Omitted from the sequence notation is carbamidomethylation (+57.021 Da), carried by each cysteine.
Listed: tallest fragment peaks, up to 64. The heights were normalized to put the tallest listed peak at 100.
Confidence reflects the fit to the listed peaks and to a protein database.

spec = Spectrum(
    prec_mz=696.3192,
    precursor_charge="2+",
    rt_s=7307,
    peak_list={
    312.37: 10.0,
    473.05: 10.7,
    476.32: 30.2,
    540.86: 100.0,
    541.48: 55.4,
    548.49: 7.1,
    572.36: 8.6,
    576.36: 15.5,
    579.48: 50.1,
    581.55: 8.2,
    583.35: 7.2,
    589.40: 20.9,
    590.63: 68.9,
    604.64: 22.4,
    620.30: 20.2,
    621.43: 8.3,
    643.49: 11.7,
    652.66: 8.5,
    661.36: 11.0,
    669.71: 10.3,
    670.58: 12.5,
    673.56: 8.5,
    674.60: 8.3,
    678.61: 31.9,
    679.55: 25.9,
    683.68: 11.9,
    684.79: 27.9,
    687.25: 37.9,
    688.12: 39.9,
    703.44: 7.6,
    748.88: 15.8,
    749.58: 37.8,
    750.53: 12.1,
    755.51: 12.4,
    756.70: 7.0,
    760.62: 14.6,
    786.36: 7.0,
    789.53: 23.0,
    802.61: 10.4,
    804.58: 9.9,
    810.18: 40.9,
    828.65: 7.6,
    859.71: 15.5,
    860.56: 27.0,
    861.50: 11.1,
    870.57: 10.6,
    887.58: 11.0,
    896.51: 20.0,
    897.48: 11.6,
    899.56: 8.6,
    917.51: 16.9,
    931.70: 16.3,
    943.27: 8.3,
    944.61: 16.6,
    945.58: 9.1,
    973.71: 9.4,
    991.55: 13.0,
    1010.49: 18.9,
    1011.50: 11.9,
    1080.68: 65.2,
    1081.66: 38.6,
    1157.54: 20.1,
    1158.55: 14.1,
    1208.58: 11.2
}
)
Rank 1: SFFNFENMVEK
Match probability: 0.99
Mods: none
Formula: C64H90N14O19S
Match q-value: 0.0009
Protein: SEC14-like protein 1 (A0A8W8JVA7)
Ion assignments:
620.30,y5
896.51,y7
1010.49,y8
1157.54,y9
579.48,y9++
687.25,prec-H2O++
621.43,y5 iso1
897.48,y7 iso1
1011.50,y8 iso1
1158.55,y9 iso1

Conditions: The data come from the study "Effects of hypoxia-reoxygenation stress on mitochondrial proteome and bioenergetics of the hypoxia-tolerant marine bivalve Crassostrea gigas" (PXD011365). Material from Magallana gigas was analysed. Experimental condition: material: gill mitochondria; extract: phosphoprotein-enriched mitochondrial proteins. The protein sample was treated with trypsin for digestion. The spectra were recorded with CID fragmentation. The fragment scans are low resolution (about ±0.5 m/z).